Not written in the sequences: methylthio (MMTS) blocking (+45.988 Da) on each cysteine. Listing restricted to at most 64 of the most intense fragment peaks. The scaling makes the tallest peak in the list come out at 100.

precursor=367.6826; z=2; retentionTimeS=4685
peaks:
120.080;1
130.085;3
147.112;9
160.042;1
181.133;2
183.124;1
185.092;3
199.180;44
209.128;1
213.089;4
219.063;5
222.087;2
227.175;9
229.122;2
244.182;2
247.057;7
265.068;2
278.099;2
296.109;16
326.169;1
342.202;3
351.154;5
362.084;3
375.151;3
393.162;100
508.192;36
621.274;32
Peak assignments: 393.162 (y4), 508.192 (y5 +D), 621.274 (y6 +I), 227.175 (b2 +LI), 342.202 (b3 +D), 375.151 (y4-18), 199.180 (a2)
Proposed peptide: LIDTDTG (0.80)
Precursor neutral mass: 733.351 Da

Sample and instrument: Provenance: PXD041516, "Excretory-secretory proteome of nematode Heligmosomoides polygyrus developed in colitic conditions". In terms of species, the sample is from Heligmosomoides polygyrus bakeri. Recorded for this sample: material: excretory-secretory products; time: L4 stage (6 days post infection). Digestion enzyme: trypsin. The peptides were measured on LTQ Orbitrap Elite.